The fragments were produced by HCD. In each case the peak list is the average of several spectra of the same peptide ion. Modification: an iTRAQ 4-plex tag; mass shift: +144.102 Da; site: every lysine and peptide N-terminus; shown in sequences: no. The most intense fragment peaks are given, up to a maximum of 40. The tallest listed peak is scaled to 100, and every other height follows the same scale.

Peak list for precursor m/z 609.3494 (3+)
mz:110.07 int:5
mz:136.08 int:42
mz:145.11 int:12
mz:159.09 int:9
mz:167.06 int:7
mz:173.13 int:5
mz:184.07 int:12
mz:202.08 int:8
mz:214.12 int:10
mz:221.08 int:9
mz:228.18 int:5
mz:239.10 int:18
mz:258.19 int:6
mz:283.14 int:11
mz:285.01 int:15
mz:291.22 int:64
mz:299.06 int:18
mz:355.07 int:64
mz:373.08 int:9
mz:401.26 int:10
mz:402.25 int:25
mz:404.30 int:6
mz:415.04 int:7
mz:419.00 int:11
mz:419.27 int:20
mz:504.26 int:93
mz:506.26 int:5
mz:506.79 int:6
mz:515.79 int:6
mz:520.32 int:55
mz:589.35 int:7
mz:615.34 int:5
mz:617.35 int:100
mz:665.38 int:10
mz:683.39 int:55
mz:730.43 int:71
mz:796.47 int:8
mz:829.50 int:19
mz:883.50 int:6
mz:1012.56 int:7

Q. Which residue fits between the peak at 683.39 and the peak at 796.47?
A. The spacing comes out at 113.08. That corresponds to leucine or isoleucine (L/I), residue mass 113.08.

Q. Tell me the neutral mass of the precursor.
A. Evaluating 3 × (m/z − 1.00728) gives 1825.026 Da.

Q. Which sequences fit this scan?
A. LMDIIVNSLYTQK [0.99]

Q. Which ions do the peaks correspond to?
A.
136.08: imm. Y
145.11: intact tag
184.07: NS-H2O internal
202.08: NS internal
214.12: VN internal
258.19: b1
291.22: y1
401.26: y2-H2O
402.25: y2-NH3
419.27: y2
504.26: b3
506.26: LYTQ internal
520.32: y3
589.35: a4
617.35: b4
665.38: y4-H2O
683.39: y4
730.43: b5
796.47: y5
829.50: b6
883.50: y6
1012.56: b8-H2O

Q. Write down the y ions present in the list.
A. y1, y2, y3, y4, y5 and y6.

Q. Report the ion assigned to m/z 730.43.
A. The annotation at m/z 730.43 is b5, which stands for the first 5 residues (LMDII), charge 1+.

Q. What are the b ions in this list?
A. b1, b3, b4, b5 and b6.